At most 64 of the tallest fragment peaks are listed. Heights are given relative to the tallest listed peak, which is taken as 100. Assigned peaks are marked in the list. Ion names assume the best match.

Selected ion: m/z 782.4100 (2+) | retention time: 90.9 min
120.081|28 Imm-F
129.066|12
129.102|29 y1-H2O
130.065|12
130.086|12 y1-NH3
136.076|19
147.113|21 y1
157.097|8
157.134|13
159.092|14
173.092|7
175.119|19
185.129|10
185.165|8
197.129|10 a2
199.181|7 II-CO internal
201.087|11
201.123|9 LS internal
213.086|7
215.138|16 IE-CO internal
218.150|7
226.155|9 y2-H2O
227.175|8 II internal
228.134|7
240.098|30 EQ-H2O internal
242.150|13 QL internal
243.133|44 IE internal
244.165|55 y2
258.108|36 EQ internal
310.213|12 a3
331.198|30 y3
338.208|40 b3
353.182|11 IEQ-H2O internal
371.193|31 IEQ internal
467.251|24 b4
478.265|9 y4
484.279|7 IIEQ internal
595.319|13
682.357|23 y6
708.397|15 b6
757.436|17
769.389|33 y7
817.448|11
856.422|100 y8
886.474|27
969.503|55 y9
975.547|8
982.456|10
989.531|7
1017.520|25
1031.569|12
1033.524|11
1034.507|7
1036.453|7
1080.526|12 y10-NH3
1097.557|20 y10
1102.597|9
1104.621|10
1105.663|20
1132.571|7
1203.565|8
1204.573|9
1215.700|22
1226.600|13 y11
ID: [-17.0265]-QIIEQLSSGFFSPK, probability 99%
Calculated mass: 1562.7981 Da; Intensity explained: 66%; Measured neutral mass: 1562.805 Da

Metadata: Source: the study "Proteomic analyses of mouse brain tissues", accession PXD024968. organism=Mus musculus. Digestion enzyme: trypsin. The instrument in this experiment was Q Exactive HF; ions were fragmented by HCD.